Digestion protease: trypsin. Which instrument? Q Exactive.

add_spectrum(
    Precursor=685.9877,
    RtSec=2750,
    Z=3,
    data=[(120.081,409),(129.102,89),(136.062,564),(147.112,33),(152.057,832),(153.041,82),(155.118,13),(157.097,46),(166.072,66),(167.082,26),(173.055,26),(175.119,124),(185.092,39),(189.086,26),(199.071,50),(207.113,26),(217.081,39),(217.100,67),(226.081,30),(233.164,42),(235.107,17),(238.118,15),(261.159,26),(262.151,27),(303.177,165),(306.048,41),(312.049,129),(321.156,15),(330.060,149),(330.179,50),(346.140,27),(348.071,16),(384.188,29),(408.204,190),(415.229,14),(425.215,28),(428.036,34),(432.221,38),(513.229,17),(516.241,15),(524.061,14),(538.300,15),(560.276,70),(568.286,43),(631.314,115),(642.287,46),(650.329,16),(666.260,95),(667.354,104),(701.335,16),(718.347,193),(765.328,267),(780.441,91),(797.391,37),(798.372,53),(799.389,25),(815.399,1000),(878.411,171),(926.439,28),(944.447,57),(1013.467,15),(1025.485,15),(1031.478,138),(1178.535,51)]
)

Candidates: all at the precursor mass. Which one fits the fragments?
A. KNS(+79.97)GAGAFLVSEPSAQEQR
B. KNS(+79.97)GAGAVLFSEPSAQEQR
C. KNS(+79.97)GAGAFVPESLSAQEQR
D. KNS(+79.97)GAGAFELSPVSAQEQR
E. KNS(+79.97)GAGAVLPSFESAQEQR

The peptide is KNS(+79.97)GAGAVLFSEPSAQEQR (B).

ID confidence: very high
Assignments: 815.399 (y_7), 120.081 (Imm-F), 765.328 (b_8), 718.347 (y_6), 408.204 (y_7²⁺), 878.411 (b_9), 303.177 (y_2), 1031.478 (y_9), 175.119 (y_1), 631.314 (y_5), 667.354 (b_8-H3PO4), 666.260 (b_7), 780.441 (b_9-H3PO4), 560.276 (y_4), 944.447 (y_8), 798.372 (y_7-NH3), 1178.535 (y_10), 199.071 (SE-H2O internal), 157.097 (PS-CO internal), 568.286 (b_7-H3PO4), 233.164 (LF-CO internal), 217.081 (SE internal), 185.092 (PS internal), 432.221 (y_3), 797.391 (y_7-H2O), 384.188 (PSAQ internal), 926.439 (y_8-H2O), 207.113 (FS-CO internal), 261.159 (LF internal), 189.086 (SE-CO internal), 167.082 (PS-H2O internal), 235.107 (FS internal), 513.229 (PSAQE internal), 516.241 (y_9²⁺), 1025.485 (b_10), 1013.467 (y_9-H2O)